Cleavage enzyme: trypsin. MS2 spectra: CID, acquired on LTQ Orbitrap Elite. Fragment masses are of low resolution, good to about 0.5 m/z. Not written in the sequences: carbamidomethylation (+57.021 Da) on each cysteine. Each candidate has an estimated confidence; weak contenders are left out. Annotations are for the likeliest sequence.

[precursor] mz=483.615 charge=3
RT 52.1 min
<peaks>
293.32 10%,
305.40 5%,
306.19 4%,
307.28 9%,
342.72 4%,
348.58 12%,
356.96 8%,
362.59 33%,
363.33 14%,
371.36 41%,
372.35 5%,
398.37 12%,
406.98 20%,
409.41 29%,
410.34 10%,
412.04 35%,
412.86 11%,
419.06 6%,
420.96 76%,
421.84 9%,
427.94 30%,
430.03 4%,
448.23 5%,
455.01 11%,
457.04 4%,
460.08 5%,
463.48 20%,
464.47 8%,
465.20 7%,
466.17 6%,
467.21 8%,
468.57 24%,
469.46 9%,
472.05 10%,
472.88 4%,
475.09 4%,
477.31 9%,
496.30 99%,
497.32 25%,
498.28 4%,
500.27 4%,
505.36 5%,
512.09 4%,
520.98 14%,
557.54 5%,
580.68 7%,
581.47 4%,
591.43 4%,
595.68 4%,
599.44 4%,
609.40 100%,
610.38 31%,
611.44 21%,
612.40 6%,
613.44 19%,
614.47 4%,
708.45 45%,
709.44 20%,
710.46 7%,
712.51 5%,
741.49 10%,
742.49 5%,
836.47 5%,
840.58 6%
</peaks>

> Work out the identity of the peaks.
y3 +SFR 409.41
y4 +S 496.30
y5 +L 609.40
y6 +V 708.45
y7 +Q 836.47
b5 500.27
b6 +I 613.44
b6++ 307.28
b7 +Q 741.49
b7++ 371.36
b8 +V 840.58
b8++ 420.96
b9++ +L 477.31
b10++ +S 520.98
y5-H2O 591.43
b8-H2O++ 412.04
b9-H2O++ 468.57
y3 isotope 410.34
y4 isotope 497.32
y5 isotope 610.38
b6 isotope 614.47
y6 isotope 709.44
b7 isotope 742.49

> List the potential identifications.
1) KRSGAIQVLSSFR - secure, 99%

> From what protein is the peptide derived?
Methylcytosine dioxygenase TET2 (TET2, Q6N021), residues 1439 to 1451.

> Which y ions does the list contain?
y3, y4, y5, y6 and y7.